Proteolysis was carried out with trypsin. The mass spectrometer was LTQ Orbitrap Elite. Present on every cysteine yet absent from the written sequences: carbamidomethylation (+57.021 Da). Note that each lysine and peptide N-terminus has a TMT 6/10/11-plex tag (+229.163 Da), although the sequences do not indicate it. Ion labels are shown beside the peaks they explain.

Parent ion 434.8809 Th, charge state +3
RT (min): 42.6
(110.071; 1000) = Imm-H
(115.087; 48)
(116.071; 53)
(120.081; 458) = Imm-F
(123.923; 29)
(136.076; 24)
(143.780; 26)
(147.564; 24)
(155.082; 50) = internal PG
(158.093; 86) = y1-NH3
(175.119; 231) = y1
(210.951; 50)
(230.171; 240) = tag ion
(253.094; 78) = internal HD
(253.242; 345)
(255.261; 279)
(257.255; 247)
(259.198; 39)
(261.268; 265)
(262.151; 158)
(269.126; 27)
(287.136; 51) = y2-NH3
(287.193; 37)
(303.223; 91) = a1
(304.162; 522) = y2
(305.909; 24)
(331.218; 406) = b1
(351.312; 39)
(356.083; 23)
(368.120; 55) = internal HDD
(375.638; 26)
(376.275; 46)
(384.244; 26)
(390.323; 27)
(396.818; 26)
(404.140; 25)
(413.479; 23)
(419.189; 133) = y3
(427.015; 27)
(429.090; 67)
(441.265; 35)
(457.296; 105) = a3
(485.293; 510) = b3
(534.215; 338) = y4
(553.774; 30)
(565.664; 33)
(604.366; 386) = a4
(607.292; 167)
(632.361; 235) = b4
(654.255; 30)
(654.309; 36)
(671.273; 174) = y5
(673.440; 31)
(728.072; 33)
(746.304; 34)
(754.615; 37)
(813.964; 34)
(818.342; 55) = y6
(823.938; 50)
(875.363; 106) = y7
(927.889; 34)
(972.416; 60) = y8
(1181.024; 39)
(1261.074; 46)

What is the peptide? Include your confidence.
TPGFHDDER
How sure: high, 99%

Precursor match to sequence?
Calculated m/z 434.8807 implies an error of +0.4 ppm.

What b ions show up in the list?
b1, b3 and b4.